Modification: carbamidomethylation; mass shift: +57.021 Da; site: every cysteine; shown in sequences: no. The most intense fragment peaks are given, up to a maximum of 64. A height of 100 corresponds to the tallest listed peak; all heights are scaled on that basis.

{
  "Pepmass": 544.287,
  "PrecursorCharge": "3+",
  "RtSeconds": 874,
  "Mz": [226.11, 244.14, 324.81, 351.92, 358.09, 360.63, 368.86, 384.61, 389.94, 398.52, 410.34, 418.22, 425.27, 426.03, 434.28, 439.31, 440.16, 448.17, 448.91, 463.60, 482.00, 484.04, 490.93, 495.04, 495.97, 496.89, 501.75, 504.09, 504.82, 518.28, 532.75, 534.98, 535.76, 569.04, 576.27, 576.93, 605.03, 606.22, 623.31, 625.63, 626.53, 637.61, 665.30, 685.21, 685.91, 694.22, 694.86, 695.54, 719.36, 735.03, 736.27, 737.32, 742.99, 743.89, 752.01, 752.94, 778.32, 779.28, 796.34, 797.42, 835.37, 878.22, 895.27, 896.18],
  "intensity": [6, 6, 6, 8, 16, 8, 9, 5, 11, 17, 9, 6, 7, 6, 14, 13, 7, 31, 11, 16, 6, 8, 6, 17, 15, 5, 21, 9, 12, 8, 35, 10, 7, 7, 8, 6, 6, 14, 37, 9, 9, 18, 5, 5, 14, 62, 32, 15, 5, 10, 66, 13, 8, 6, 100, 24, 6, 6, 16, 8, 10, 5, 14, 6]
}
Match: KDHVANMVLQHNPK (99%)
PTMs: none; Elemental formula: C70H115N23O20S; Calculated mass: 1629.8409 Da; Bonds covered: 9 of 13
Peak labels:
  358.09 y3
  495.04 y4
  623.31 y5
  736.27 y6
  368.86 y6++
  835.37 y7
  418.22 y7++
  484.04 y8++
  576.27 y10++
  625.63 y11++
  752.01 y13++
  501.75 y13+++
  665.30 b6
  796.34 b7
  398.52 b7++
  895.27 b8
  448.17 b8++
  504.82 b9++
  637.61 b11++
  606.22 y5-NH3
  719.36 y6-NH3
  778.32 b7-H2O
  439.31 b8-H2O++
  694.22 y12++ or b12++
  737.32 y6 M+1
  797.42 b7 M+1
  896.18 b8 M+1

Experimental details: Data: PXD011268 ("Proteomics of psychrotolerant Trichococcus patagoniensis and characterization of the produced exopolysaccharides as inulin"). Sample from Trichococcus patagoniensis. Experimental condition: strain: DSM 18806T; material: cells; treatment: growth at 30 °C; extract: French press lysate, in-gel tryptic digest; fraction: gel slice b. The enzyme used for digestion was trypsin. Recorded with CID fragmentation (instrument: LTQ Orbitrap). MS2 resolution: low (0.5 m/z tolerance).